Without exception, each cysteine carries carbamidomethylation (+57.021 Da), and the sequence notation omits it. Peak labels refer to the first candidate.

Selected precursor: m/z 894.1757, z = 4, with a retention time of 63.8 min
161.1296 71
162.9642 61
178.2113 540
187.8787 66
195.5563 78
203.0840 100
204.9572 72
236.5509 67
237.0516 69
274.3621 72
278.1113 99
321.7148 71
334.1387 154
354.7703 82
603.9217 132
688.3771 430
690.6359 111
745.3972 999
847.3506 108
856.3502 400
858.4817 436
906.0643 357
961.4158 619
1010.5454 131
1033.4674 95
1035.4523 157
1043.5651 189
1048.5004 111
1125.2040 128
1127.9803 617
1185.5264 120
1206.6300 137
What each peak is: y6 (688.38), y7 (745.40), y8 (858.48), y10 (1043.57), y11 (1206.63), b16++ (856.35), b18++ (961.42), b21++ (1127.98), b25+++ (906.06), b16-H2O++ (847.35), int. MA (203.08), int. YN (278.11), int. FAD (334.14)
Likeliest peptide: RMAASAPDAETHQDDDPLFADIYNAIGPSVMVR
Confidence: good, 90%
Mods: none
Error: +2.0 ppm
Share of listed intensity explained: 68%
Bonds covered: 8 of 32
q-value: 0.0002
Organism: Mycolicibacterium smegmatis
Measured neutral mass: 3572.674 Da

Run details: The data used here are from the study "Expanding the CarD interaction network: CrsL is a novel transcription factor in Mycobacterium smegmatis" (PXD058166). Origin (species): Mycolicibacterium smegmatis. Recorded for this sample: material: cells; genotype: ApeB-FLAG; treatment: anhydrotetracycline induction; dose: 10 ng/mL anhydrotetracycline; time: stationary phase (24 h); medium: Middlebrook 7H9 with 0.2% glycerol and 0.05% Tween 80; extract: anti-FLAG immunoprecipitation eluate. Protein digestion was performed with trypsin. How were the spectra acquired? On Orbitrap Fusion Lumos, using HCD.